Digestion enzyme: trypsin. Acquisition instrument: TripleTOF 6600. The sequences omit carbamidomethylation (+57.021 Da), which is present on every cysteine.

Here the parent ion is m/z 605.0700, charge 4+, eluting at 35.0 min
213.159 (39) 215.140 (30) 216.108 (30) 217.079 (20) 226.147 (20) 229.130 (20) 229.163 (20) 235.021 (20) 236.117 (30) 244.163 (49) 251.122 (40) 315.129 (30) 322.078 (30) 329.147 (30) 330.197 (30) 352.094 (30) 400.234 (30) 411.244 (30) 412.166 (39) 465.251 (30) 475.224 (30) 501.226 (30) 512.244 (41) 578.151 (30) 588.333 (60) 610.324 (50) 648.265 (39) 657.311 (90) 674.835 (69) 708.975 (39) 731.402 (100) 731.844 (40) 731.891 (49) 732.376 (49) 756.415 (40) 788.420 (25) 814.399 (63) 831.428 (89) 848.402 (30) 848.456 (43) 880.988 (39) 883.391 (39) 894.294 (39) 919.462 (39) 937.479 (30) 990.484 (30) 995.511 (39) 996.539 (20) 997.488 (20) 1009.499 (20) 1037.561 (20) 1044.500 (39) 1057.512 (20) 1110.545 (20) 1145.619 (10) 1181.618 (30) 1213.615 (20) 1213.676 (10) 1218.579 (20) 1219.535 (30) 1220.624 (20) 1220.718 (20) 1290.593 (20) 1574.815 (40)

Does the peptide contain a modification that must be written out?
No modification to report.

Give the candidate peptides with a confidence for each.
LTNAEQVSLLEYHASPEYKPK
Conf.: 0.90

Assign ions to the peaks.
215.140 b2+
244.163 y2+
315.129 internal NAE
329.147 internal AEQ
400.234 b4+
512.244 b5-NH3+
610.324 y10++
657.311 b6+
674.835 y11++
756.415 b7+
831.428 y14++
848.456 y7+
880.988 y15++
919.462 y8+
1009.499 y17++
1181.618 b11-NH3+
1574.815 y13+

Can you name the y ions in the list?
y2, y7, y8, y10, y11, y13, y14, y15 and y17.

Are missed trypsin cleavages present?
Missed cleavages: none.

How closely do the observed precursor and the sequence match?
Against the calculated m/z of 605.0641, the error is +9.7 ppm.

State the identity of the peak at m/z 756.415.
m/z 756.415 is due to b7+, that is, the first 7 residues (LTNAEQV), charge 1+.